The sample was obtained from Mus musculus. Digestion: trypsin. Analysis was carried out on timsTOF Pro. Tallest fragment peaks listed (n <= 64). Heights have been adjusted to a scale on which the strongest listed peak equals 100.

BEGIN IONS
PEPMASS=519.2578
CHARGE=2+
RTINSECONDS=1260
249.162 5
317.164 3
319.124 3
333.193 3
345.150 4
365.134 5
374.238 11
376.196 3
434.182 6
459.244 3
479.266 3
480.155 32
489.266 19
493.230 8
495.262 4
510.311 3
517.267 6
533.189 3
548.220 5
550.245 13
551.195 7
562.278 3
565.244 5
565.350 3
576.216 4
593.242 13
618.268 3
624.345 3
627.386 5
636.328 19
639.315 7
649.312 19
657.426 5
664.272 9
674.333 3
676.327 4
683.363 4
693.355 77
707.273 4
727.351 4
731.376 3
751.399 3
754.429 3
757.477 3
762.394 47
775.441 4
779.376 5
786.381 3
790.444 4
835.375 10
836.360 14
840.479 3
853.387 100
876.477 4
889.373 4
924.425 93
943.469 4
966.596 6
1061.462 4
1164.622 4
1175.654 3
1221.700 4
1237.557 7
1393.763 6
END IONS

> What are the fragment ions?
mz,ion
317.164,a3
374.238,y3
480.155,C[Carbamidomethyl]GFD internal
489.266,y4
636.328,y5
664.272,b6
676.327,y6-17
693.355,y6
835.375,y7-18
836.360,y7-17
853.387,y7
924.425,y8

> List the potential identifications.
IAC[Carbamidomethyl]GFDINK
Conf.: high

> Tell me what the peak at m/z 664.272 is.
m/z 664.272 is b6: the first 6 residues (IACGFD), charge 1+.

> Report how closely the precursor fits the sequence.
m/z calculated: 519.2579. Resulting error: -0.1 ppm.

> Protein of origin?
Tryptophan--tRNA ligase, cytoplasmic (Wars1, P32921), residues 227 to 235.

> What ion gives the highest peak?
The m/z 853.387 peak is y7, meaning the last 7 residues (CGFDINK), charge 1+.